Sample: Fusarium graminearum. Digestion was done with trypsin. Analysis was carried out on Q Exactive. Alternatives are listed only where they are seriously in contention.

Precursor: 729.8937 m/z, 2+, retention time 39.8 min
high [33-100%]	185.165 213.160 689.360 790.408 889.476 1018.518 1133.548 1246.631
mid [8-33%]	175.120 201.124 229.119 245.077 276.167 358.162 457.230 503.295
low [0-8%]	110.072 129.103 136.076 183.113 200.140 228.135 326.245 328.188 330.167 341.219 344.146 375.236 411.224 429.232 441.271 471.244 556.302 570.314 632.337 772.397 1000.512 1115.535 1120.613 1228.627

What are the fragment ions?
m/z 175.12: y1
m/z 183.11: VT-H2O internal
m/z 185.17: a2
m/z 200.14: QV-CO internal
m/z 201.12: VT internal
m/z 213.16: b2
m/z 228.14: QV internal
m/z 229.12: LD internal
m/z 245.08: DE internal
m/z 276.17: y2
m/z 326.25: b3
m/z 328.19: VLD internal
m/z 330.17: EVT internal
m/z 344.15: DEV internal
m/z 358.16: LDE internal
m/z 375.24: y3
m/z 441.27: b4
m/z 457.23: VLDE internal
m/z 503.30: y4
m/z 570.31: b5
m/z 632.34: y5
m/z 689.36: y6
m/z 772.40: y7-H2O
m/z 790.41: y7
m/z 889.48: y8
m/z 1000.51: y9-H2O
m/z 1018.52: y9
m/z 1115.54: y10-H2O
m/z 1133.55: y10
m/z 1228.63: y11-H2O
m/z 1246.63: y11

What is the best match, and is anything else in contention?
LVLDEVTGEQVTR
Reliability: secure, 99%